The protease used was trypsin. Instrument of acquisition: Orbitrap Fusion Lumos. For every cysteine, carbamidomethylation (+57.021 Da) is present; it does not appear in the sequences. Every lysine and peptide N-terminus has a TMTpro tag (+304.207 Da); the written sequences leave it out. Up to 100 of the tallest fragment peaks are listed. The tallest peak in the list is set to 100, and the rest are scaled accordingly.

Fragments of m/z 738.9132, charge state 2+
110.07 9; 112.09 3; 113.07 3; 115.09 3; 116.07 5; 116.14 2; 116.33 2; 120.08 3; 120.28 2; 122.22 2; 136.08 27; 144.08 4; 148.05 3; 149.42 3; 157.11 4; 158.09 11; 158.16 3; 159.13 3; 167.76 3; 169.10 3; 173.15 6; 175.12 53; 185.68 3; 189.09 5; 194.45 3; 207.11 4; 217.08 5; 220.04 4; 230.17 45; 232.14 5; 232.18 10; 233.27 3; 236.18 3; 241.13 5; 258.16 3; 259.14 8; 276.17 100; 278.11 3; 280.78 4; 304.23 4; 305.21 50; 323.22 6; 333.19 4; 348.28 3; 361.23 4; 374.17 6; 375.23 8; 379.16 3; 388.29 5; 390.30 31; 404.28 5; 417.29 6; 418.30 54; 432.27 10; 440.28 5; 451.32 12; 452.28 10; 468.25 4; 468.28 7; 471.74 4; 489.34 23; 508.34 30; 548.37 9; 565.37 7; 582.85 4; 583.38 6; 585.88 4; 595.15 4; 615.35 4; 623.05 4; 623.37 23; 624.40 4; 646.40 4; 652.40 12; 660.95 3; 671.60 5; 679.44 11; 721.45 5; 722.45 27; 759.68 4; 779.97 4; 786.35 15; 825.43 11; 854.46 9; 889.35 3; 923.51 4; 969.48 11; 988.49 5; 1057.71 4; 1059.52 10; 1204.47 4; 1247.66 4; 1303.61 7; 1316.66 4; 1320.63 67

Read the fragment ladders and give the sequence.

Precursor m/z = 738.9132, charge = 2+, neutral mass = 1475.812 Da.

From the C-terminus, the y series, with water plus one proton (19.018) as its origin:
y1 451.32: +432.30 = K(+304.21)
y2 508.34: +57.02 = G
y3 623.37: +115.03 = D
y5 825.43: +202.06 = a mass that would fit A + M, or D + S
y6 988.49: +163.06 = Y
y7 1059.52: +71.03 = A
Final y -> MH+: 417.30 = L/I with the terminal +304.21

b-ion ladder, read starting at the N-terminus, from a single proton (1.007):
b1 418.30: +417.29 = L/I with the terminal +304.21
b2 489.34: +71.04 = A
b3 652.40: +163.06 = Y
b5 854.46: +202.06 = a mass that would fit A + M, or D + S
b6 969.48: +115.02 = D
Delta mass, final b ion to full peptide (MH+ minus water): 489.33 = a mass that would fit G + K(+304.21)

What the steps support is LAY{202.06}DGK; they leave the rest open. Read L as L or I.

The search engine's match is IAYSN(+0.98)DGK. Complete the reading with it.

- SN(+0.98): calculated 202.059, observed 202.06
Total: 1475.812 Da calculated, 1475.812 Da from the precursor.

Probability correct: 98%
Assigned peaks: Y immonium at 136.08, whole tag at 305.21, a1 at 390.30, b1 at 418.30, y1 at 451.32, b2 at 489.34, y2 at 508.34, y3 at 623.37, a3 at 624.40, b3 at 652.40, y5 at 825.43, b5 at 854.46, b6 at 969.48, y6 at 988.49, y7 at 1059.52